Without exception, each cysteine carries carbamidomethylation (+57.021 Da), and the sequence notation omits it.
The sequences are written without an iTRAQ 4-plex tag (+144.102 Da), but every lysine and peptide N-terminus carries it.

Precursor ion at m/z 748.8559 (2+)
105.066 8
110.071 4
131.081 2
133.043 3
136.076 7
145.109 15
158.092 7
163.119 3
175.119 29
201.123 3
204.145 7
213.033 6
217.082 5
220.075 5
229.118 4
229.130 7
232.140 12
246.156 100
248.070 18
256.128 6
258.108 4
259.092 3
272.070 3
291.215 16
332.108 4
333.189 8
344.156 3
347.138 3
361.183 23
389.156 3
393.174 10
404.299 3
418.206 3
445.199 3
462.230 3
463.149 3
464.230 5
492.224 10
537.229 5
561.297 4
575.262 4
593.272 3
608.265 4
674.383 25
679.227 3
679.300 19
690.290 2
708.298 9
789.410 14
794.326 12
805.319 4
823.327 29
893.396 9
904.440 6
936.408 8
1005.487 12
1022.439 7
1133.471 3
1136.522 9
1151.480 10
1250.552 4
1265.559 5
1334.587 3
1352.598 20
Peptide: SEMTDDLVTDAR, near certain
Mods: only the fixed ones
Calculated mass: 1495.6946 Da
Precursor error: +1.8 ppm
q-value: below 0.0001
Taxon: Mus musculus
Residues the ladder does not order: none
Peak identities:
145.109: whole tag
158.092: y1-NH3
175.119: y1
201.123: int. VT
204.145: a1
217.082: int. TD
229.118: int. DL
229.130: y2-NH3
232.140: b1
246.156: y2
332.108: int. TDD
333.189: a2
344.156: y3-NH3
361.183: b2
445.199: y4-NH3
462.230: y4
463.149: int. MTDD
464.230: a3
492.224: b3
561.297: y5
575.262: b4-H2O
593.272: b4
674.383: y6
690.290: b5-H2O
708.298: b5
789.410: y7
805.319: b6-H2O
823.327: b6
904.440: y8
936.408: b7
1005.487: y9
1136.522: b9
1265.559: y11

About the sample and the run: Sample source (organism): Mus musculus. The proteins underwent trypsin digestion. MS instrument: Q Exactive.